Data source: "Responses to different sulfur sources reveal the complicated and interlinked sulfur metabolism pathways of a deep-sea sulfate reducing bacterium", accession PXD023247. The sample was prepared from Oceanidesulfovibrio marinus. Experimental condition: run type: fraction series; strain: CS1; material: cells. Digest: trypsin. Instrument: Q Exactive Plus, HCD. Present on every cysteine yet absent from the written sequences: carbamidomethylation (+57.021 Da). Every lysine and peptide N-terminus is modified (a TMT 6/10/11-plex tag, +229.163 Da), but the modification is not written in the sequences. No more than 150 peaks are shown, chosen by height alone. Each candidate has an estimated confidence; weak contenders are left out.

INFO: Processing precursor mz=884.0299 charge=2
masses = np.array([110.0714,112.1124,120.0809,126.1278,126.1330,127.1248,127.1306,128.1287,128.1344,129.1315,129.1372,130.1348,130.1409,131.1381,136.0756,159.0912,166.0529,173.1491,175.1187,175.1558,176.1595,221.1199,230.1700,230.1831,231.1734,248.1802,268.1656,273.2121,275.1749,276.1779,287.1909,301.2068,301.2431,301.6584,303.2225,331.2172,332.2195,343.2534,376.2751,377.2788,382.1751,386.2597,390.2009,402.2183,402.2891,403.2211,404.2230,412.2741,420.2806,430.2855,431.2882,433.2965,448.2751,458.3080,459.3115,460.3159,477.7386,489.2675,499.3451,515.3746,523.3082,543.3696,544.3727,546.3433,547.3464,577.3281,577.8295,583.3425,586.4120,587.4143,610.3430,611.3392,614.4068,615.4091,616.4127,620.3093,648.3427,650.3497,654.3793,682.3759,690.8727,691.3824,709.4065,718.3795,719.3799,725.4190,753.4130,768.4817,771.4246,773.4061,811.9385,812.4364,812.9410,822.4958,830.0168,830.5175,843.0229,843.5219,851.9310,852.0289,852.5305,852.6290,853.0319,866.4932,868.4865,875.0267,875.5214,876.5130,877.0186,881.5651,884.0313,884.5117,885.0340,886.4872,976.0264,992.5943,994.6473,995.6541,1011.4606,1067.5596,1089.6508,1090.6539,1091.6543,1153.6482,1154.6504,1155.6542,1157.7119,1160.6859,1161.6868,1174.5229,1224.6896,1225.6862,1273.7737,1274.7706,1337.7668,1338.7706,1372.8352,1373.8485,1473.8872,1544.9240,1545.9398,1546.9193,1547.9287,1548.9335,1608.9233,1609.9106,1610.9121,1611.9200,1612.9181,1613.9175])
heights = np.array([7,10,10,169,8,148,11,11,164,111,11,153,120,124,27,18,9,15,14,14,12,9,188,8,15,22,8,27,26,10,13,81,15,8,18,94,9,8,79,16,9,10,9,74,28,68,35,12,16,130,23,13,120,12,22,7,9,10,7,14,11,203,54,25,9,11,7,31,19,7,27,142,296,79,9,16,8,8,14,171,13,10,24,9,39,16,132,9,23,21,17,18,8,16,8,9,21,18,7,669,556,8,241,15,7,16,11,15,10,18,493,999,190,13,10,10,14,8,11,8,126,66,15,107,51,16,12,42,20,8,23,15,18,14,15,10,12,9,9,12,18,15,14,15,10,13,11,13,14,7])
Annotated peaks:
- y1, 376.2751
- y2, 523.3082
- y3, 610.3430
- y4, 773.4061
- y5, 886.4872
- y8, 1153.6482
- y8^2, 577.3281
- y9, 1224.6896
- y10, 1337.7668
- b1, 331.2172
- b2, 430.2855
- b3, 543.3696
- b4, 614.4068
- b6, 768.4817
- b7, 881.5651
- b8, 994.6473
- b9, 1157.7119
- y2-CH4SO, 459.3115
- y3-CH4SO, 546.3433
- y4-CH4SO, 709.4065
- y5-CH4SO, 822.4958
- y5-H2O, 868.4865
- y7-CH4SO, 992.5943
- y8-CH4SO, 1089.6508
- y9-CH4SO, 1160.6859
- y10-CH4SO, 1273.7737
- y11-CH4SO, 1372.8352
- b2-H2O, 412.2741
- a1, 303.2225
- a2, 402.2891
- a3, 515.3746
- a4, 586.4120
- p-CH4SO^2, 852.0289
- p-H2O^2, 875.0267
- p^2, 884.0313
- int. PGL, 268.1656
- imm. Y, 136.0756
- cleaved tag, 230.1700
- reporter ion, 126.1278
- reporter ion, 126.1330
- reporter ion, 127.1248
- reporter ion, 127.1306
- reporter ion, 128.1287
- reporter ion, 128.1344
- reporter ion, 129.1315
- reporter ion, 129.1372
- reporter ion, 130.1348
- reporter ion, 130.1409
- reporter ion, 131.1381
- cleaved tag isotope, 231.1734
- b1 isotope, 332.2195
- y1 isotope, 377.2788
- b2 isotope, 431.2882
- y2-CH4SO isotope, 460.3159
- b3 isotope, 544.3727
- y3-CH4SO isotope, 547.3464
- y8^2 isotope, 577.8295
- a4 isotope, 587.4143
- b4 isotope, 615.4091
- b4 2nd isotope, 616.4127
- p-CH4SO^2 isotope, 852.5305
- p-CH4SO^2 2nd isotope, 853.0319
- p-H2O^2 isotope, 875.5214
- b8 isotope, 995.6541
- y8-CH4SO isotope, 1090.6539
- y8-CH4SO 2nd isotope, 1091.6543
- y8 isotope, 1154.6504
- y8 2nd isotope, 1155.6542
- y9-CH4SO isotope, 1161.6868
- y9 isotope, 1225.6862
- y10-CH4SO isotope, 1274.7706
- y10 isotope, 1338.7706
- y11-CH4SO isotope, 1373.8485
Top hit: TVLAPGLLYSM(ox)K 0.99
Calculated monoisotopic mass: 1766.0418 Da; Matched intensity: 64%; Bonds covered: 10 of 11; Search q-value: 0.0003; Source protein: Phenylalanine--tRNA ligase beta subunit (pheT, A0ABX6NKZ4); Protein's organism: Oceanidesulfovibrio marinus; Precursor neutral mass: 1766.045 Da